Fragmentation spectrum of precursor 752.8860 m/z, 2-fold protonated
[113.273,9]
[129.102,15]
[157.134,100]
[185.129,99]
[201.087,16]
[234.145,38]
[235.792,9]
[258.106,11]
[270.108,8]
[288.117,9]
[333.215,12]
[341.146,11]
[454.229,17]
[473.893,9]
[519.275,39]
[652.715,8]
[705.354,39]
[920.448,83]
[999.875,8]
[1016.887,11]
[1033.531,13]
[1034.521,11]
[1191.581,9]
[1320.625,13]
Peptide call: IAEGTISQWGEVSK
Estimated confidence: high, 99%
Also possible: -
Modified residues: none | Theoretical neutral mass: 1503.7569 Da | Share of listed intensity explained: 87% | Bond coverage: 8 of 13 | Measured neutral mass: 1503.757 Da
Assignments:
- y2, 234.145
- y3, 333.215
- y5, 519.275
- y6, 705.354
- y8, 920.448
- y9, 1033.531
- y11, 1191.581
- y12, 1320.625
- b2, 185.129
- y1-H2O, 129.102
- b5-H2O, 454.229
- a2, 157.134
- internal AE, 201.087
- internal AEG, 258.106
- internal EGT-H2O, 270.108
- internal EGT, 288.117

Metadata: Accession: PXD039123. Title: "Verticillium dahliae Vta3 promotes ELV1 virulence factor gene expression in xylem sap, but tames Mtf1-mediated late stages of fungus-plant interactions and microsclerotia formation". organism=Verticillium dahliae JR2. Experimental condition: strain: JR2; material: mycelium; medium: potato dextrose medium; time: 5 days growth; extract: GFP-Trap pull-down eluate. Protein digestion was performed with trypsin. Run on Q Exactive HF. Note that fragments of known charge are reported as if singly charged.